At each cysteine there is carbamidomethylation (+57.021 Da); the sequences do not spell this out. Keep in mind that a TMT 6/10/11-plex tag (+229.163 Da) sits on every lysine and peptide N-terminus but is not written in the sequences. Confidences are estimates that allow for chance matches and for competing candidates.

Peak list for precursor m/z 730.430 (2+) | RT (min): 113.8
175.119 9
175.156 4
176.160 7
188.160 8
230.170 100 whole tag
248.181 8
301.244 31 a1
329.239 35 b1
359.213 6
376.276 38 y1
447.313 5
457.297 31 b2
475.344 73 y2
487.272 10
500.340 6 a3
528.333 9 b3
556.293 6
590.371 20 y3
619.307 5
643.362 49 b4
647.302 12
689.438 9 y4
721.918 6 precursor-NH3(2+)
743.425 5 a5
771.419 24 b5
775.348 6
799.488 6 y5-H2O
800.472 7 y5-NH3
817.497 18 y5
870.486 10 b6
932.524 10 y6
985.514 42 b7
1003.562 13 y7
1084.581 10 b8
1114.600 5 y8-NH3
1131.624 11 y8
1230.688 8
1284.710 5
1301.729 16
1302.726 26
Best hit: VQADQVDVK
Estimated confidence: 0.99
Lower-ranked matches: nothing close
PTMs: only the fixed ones
Monoisotopic mass: 1458.8448 Da
Intensity explained: 80%
Backbone bonds with an ion: 8 of 8
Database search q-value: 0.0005
Species: Homo sapiens
Precursor neutral mass: 1458.845 Da

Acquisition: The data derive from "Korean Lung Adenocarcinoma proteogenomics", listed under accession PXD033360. The sample was prepared from Homo sapiens. The sample: material: lung tissue; clinical group: never-smoker lung adenocarcinoma without EGFR or ALK alteration; extract: tryptic peptides, high-pH reversed-phase fraction, global proteome; fraction: 7. Protease: trypsin. MS instrument: Q Exactive | fragmentation: HCD.